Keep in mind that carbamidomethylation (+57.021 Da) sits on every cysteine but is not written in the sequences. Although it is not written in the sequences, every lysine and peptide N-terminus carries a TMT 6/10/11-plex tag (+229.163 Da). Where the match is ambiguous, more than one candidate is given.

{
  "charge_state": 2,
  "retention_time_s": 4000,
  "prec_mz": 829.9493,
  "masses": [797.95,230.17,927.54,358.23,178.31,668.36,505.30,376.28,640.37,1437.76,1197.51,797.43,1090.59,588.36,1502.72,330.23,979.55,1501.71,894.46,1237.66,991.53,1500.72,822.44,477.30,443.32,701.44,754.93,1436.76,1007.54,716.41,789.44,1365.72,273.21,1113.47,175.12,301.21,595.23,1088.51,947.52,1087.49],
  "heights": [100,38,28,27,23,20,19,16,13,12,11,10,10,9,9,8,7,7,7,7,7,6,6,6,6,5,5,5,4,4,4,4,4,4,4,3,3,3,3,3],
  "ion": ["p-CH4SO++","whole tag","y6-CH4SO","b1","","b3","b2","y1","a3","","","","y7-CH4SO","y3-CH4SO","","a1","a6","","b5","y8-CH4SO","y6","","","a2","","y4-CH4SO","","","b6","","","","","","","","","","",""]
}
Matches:
- QFYPEIM(+15.99)EK 0.99
Error: +3.0 ppm
Share of listed intensity explained: 70%
Cleavages seen: 6 of 8
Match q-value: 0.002
Measured neutral mass: 1657.884 Da

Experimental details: organism=Arabidopsis thaliana. Recorded for this sample: strain: Col-4; material: seedlings; genotype: wild type; medium: half-strength Murashige and Skoog, 1% sucrose, agar; fraction: 5. Protein digestion was performed with trypsin. The fragmentation method was HCD, and the measurements were made on Orbitrap Fusion Lumos.